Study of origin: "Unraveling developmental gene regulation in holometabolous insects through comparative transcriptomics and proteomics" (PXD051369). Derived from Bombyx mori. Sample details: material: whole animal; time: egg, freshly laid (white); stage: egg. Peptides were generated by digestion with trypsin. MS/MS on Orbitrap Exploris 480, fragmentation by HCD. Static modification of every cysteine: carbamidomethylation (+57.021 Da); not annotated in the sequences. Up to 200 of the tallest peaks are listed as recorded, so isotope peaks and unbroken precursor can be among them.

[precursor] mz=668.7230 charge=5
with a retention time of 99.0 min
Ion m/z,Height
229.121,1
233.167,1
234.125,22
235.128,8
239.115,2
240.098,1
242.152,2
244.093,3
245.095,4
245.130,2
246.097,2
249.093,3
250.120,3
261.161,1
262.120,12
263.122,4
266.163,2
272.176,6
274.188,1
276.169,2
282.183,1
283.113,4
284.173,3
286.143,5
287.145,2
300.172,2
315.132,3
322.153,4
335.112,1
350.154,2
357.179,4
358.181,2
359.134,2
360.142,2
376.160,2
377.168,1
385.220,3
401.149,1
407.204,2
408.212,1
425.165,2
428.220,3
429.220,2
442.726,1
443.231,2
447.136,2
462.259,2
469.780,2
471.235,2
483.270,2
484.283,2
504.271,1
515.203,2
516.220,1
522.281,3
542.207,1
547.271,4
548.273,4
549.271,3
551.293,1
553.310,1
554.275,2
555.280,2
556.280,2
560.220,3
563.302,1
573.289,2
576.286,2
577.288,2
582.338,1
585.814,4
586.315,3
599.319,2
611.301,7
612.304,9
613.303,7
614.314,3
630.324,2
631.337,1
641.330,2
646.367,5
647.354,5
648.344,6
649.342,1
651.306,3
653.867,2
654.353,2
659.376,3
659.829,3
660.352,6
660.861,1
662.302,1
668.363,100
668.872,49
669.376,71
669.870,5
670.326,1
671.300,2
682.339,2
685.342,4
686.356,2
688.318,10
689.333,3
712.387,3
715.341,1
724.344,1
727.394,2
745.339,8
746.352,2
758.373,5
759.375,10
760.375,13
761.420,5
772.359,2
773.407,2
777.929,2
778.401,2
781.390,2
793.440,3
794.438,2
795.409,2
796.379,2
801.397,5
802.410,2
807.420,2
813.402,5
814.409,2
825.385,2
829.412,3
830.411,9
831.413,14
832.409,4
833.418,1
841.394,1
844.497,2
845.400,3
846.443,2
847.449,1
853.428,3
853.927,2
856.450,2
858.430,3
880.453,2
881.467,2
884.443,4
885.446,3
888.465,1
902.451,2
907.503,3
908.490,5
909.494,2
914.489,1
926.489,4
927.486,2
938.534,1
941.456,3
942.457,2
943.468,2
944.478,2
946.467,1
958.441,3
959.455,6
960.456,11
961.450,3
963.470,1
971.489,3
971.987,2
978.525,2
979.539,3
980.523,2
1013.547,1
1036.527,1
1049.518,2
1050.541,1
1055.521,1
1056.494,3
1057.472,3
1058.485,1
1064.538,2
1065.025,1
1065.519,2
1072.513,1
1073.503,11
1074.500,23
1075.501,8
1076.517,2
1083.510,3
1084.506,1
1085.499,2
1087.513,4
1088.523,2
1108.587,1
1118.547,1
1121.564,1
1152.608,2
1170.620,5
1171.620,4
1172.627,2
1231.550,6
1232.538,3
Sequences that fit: none found